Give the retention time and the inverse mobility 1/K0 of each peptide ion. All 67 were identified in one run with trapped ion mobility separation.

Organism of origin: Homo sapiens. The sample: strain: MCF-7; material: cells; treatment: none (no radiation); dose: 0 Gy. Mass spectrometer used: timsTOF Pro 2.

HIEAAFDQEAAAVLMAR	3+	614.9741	56.4	0.944
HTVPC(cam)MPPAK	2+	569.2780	7.3	0.879
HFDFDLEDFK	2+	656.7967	53.0	0.994
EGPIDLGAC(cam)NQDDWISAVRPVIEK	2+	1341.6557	68.5	1.336
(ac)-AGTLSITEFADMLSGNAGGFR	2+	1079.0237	86.4	1.242
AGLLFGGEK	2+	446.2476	26.3	0.796
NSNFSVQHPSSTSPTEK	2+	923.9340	8.1	1.117
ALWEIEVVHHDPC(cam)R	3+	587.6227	34.1	0.860
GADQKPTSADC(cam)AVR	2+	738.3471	4.3	0.992
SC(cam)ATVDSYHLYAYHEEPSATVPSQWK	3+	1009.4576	41.1	1.111
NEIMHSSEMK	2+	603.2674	5.9	0.938
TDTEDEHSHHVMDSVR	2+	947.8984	5.7	1.132
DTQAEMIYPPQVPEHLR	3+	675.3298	44.3	0.865
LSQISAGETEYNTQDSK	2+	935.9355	16.3	1.116
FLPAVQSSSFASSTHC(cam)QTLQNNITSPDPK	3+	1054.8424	44.7	1.077
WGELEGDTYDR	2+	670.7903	26.1	0.966
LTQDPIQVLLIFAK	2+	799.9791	85.6	1.093
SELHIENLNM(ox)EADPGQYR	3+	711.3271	31.5	0.876
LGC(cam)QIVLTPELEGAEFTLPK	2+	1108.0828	76.6	1.267
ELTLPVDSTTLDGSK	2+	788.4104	47.8	1.048
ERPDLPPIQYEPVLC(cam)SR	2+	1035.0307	48.7	1.192
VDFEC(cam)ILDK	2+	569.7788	47.9	0.895
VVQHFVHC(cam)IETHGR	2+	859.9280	8.5	1.138
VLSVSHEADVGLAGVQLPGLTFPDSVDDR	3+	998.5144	77.0	1.041
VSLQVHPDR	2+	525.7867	8.4	0.898
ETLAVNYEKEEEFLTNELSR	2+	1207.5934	65.2	1.289
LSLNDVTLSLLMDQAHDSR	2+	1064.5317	74.8	1.324
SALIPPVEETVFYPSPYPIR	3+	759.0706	77.8	0.951
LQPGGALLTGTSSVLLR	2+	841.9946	61.3	1.123
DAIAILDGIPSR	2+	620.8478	58.5	0.933
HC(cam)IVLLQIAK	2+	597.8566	34.5	0.946
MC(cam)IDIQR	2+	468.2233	19.4	0.823
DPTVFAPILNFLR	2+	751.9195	88.5	1.026
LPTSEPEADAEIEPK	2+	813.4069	26.1	1.067
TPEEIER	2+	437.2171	13.9	0.811
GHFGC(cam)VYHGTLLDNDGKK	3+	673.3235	15.5	0.933
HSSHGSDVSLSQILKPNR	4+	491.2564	19.4	0.827
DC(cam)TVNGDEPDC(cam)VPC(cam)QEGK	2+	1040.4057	16.1	1.145
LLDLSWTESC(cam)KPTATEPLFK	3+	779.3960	64.4	0.944
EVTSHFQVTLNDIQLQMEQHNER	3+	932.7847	51.6	1.097
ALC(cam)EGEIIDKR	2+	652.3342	13.8	0.997
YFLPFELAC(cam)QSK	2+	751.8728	66.9	1.026
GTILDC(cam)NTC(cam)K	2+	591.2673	10.8	0.900
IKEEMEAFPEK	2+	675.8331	16.2	0.968
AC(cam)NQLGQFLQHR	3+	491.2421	25.7	0.793
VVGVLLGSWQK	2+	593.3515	47.9	0.932
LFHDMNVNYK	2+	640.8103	20.8	0.971
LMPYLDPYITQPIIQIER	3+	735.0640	80.9	0.893
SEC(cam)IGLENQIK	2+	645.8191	23.2	0.960
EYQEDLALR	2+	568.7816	22.7	0.905
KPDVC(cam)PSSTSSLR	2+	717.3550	7.4	0.982
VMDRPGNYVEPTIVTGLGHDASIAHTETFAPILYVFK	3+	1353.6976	78.5	1.208
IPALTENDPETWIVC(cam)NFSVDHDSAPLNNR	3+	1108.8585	76.1	1.082
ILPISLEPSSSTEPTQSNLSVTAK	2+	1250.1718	56.3	1.326
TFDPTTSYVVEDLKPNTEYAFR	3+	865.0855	60.8	0.987
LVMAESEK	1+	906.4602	7.1	1.098
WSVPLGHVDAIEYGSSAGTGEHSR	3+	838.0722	43.2	1.057
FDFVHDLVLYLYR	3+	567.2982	84.5	0.845
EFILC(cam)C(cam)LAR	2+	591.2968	52.2	0.921
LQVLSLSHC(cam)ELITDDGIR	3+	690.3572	55.7	0.886
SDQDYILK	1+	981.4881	17.1	1.070
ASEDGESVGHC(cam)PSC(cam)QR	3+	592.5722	5.0	0.790
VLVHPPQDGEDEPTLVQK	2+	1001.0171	28.0	1.194
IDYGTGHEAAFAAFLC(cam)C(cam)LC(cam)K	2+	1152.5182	71.3	1.273
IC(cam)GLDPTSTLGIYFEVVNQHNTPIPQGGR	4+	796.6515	79.4	1.026
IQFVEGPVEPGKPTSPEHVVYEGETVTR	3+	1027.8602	42.3	1.091
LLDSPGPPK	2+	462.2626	13.4	0.805